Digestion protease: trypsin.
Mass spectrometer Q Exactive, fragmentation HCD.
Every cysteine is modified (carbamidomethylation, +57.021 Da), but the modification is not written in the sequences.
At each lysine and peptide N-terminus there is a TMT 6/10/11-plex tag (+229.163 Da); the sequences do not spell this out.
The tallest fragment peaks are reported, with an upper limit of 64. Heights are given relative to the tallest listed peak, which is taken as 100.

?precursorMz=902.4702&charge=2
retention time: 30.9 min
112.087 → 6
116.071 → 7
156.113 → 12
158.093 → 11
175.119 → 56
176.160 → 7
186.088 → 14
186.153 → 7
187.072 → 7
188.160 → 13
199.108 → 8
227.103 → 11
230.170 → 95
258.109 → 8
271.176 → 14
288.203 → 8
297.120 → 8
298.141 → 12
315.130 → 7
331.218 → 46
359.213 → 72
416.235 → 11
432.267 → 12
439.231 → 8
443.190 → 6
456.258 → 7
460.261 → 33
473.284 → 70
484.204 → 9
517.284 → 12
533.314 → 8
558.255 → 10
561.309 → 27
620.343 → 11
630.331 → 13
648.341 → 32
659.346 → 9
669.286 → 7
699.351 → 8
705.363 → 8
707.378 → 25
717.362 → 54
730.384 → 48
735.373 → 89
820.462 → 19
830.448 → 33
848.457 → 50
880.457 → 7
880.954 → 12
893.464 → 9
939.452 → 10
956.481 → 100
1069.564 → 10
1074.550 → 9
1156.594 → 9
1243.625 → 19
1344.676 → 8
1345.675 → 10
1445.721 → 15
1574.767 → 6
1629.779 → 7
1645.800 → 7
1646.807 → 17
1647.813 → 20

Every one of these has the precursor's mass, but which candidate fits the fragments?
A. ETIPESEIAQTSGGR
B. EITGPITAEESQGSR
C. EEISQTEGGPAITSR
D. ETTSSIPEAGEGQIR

D, which is ETTSSIPEAGEGQIR. Tally of matched b and y ions: 5 for A, 3 for B, 3 for C and 18 for D.

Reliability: near certain, 99%
Identified fragments:
112.087	immonium R-NH3
158.093	y1-NH3+
175.119	y1+
186.088	int. GQ
187.072	int. GE
199.108	int. PE-CO
227.103	int. PE
230.170	whole tag
258.109	int. EAG
271.176	y2-NH3+
288.203	y2+
297.120	int. EGQ-H2O
298.141	int. PEA
315.130	int. EGQ
331.218	a1+
359.213	b1+
432.267	a2+
456.258	y4-NH3+
460.261	b2+
473.284	y4+
484.204	int. PEAGE
533.314	a3+
561.309	b3+
620.343	a4+
630.331	b4-H2O+
648.341	b4+
659.346	y6+
707.378	a5+
717.362	b5-H2O+
730.384	y7+
735.373	b5+
820.462	a6+
830.448	b6-H2O+
848.457	b6+
893.464	p-H2O++
939.452	y9-NH3+
956.481	y9+
1069.564	y10+
1074.550	b8+
1156.594	y11+
1243.625	y12+
1344.676	y13+
1345.675	y13+ isotope
1445.721	y14+